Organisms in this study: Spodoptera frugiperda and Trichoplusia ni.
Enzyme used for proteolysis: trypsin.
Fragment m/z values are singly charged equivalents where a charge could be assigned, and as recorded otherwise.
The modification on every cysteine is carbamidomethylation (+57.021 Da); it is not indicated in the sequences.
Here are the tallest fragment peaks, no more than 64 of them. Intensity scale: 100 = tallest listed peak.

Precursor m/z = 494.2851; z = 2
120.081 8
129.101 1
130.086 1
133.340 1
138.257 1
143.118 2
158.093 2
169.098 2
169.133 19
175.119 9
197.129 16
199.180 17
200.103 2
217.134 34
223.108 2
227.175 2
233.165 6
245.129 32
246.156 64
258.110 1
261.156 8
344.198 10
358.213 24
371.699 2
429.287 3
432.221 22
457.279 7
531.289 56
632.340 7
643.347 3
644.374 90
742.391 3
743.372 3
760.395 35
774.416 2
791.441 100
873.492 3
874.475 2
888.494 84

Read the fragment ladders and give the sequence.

The 2+ precursor at m/z 494.2851 corresponds to a neutral mass of 986.556 Da.

y series, read from the C-terminus, starting from water plus a proton (19.018):
y1 175.119: +156.101 = R
y2 246.156: +71.037 = A
y(n) 432.221: +186.065 = maybe W, or A + D, or E + G; order not shown
y(n) 531.289: +99.068 = V
y(n) 644.374: +113.085 = L/I
y(n) 791.441: +147.067 = F
y(n) 888.494: +97.053 = P
Beyond the last y ion, up to the whole peptide (MH+): 99.07 = V

b series, read from the N-terminus, starting from a proton (1.007):
b2 197.129: +196.122 = maybe P + V; order not shown
b3 344.198: +147.069 = F
b4 457.279: +113.081 = L/I

What the steps support is VPFLV[gap 186.065]AR; they leave the rest open. Each L may be isoleucine.

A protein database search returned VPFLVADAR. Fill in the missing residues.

186.065 Da is AD, whose residues add up to 186.064.
Calculated mass 986.555 Da; observed 986.556 Da.

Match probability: 99%
Peaks accounted for: 120.081 = immonium F | 158.093 = y1-NH3 | 169.133 = a2 | 175.119 = y1 | 197.129 = b2 | 217.134 = internal-PF-CO | 245.129 = internal-PF | 246.156 = y2 | 258.110 = internal-ADA | 344.198 = b3 | 358.213 = internal-PFL | 429.287 = a4 | 432.221 = y4 | 457.279 = b4 | 531.289 = y5 | 643.347 = internal-PFLVAD | 644.374 = y6 | 774.416 = y7-NH3 | 791.441 = y7 | 888.494 = y8